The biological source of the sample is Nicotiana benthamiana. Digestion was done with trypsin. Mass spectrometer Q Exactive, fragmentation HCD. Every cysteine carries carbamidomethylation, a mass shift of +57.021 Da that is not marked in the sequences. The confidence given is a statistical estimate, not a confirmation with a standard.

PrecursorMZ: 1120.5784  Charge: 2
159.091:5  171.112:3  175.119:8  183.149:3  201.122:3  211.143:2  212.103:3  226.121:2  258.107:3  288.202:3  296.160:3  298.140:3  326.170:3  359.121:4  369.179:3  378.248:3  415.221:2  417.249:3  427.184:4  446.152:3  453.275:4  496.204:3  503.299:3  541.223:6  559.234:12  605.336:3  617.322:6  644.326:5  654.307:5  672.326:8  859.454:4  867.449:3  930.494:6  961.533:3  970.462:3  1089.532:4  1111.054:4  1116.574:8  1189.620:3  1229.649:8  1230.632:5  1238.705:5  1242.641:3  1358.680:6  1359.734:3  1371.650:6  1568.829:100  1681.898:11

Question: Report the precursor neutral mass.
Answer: Neutral mass = 2 × (m/z − 1.00728) = 2239.142 Da.

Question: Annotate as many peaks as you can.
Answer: 1568.829 y13, 559.234 b6, 1681.898 y14, 1116.574 y9, 1229.649 y10, 672.326 b7, 175.119 y1, 617.322 y5, 930.494 y8, 1358.680 y11, 541.223 b6-H2O, 159.091 Imm-W, 654.307 b7-H2O, 644.326 a7, 859.454 y7, 359.121 b4, 446.152 b5, 201.122 int(SL), 417.249 y3, 288.202 y2, 183.149 int(LP-CO), 211.143 int(LP)

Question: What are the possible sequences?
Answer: GDADSLLPIEIWAEIAEEIR
Match probability: 0.99
Next best: -

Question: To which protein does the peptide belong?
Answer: Uncharacterized protein LOC104248003 (LOC104248003, A0A1U7YKG7, Nicotiana sylvestris), residues 328 to 347.

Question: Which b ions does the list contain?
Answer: b4, b5, b6 and b7.

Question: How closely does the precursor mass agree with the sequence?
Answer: Referenced to the computed m/z of 1120.5759, the error is +2.2 ppm.

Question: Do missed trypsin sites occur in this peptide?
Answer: Missed sites: 0.